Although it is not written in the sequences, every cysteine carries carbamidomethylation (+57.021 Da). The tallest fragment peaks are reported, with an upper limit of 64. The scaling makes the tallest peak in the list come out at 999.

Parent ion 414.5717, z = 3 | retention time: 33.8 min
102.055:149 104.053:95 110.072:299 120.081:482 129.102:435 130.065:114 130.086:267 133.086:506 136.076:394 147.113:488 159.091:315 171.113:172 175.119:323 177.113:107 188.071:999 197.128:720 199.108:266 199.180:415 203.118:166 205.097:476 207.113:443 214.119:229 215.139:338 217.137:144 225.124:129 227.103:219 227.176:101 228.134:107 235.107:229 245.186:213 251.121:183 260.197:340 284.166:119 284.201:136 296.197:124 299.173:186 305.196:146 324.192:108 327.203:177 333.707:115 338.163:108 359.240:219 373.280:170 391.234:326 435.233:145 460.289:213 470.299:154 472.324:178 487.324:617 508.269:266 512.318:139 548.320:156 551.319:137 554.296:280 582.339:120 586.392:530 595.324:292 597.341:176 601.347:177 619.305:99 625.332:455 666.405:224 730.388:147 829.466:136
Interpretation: ILGEYGHLLAR [secure, 99%]
Error: +0.4 ppm
Matched intensity: 18%
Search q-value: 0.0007
Neutral mass: 1240.693 Da
Order not fixed by the main ion series: G3-E4, L9-A10
Matched peaks: immonium E (102.055); immonium H (110.072); immonium Y (136.076); y1 (175.119); a2 (199.180); b2 (227.176); y5++ (305.196); y6++ (333.707); y3 (359.240); y4 (472.324); y9++ (508.269); y6 (666.405); y7 (829.466)

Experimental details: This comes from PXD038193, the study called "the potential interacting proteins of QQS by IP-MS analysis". The sample was prepared from Arabidopsis thaliana. The sample: material: anthers; time: flower stage 12-15; genotype: QQS overexpression (35S:QQS-Flag); extract: anti-FLAG immunoprecipitation. Digestion of the proteins employed trypsin. MS/MS on LTQ, fragmentation by HCD.